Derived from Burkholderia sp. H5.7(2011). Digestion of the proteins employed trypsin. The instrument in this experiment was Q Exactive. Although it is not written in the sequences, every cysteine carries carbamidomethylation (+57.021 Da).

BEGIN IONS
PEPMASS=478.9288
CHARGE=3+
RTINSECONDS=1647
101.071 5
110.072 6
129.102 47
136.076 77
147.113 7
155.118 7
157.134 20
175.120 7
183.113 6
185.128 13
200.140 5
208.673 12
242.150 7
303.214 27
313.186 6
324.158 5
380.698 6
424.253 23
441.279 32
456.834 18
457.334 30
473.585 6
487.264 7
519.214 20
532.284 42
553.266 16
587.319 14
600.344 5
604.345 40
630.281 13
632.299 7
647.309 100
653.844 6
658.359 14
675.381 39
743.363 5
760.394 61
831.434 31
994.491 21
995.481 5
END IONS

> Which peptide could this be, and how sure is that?
KAIQYAIDNDRK
Confidence: confident
Alternatives: none

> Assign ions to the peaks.
y5: 647.31
immonium Y: 136.08
y6: 760.39
y1-H2O: 129.10
y4: 532.28
b5: 604.35
b6: 675.38
b4: 441.28
y7: 831.43
y2: 303.21
b4-NH3: 424.25
y8: 994.49
internal-AI-CO: 157.13
y9-NH3(2+): 553.27
b6-NH3: 658.36
b5-NH3: 587.32
y5-NH3: 630.28
internal-AI: 185.13
y1: 147.11
internal-IQ: 242.15
internal-AIQ: 313.19
b2-NH3: 183.11
y11(2+): 653.84
y6(2+): 380.70
y6-NH3: 743.36
y5(2+): 324.16
b2: 200.14
immonium Q: 101.07

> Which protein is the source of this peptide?
Isocitrate dehydrogenase [NADP] (VL15_38600, A0A0J5VW45, Burkholderia cepacia), residues 214 to 225 (shared; other genes: 8).

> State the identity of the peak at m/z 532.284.
m/z 532.284 is due to y4, that is, the last 4 residues (NDRK), charge 1+.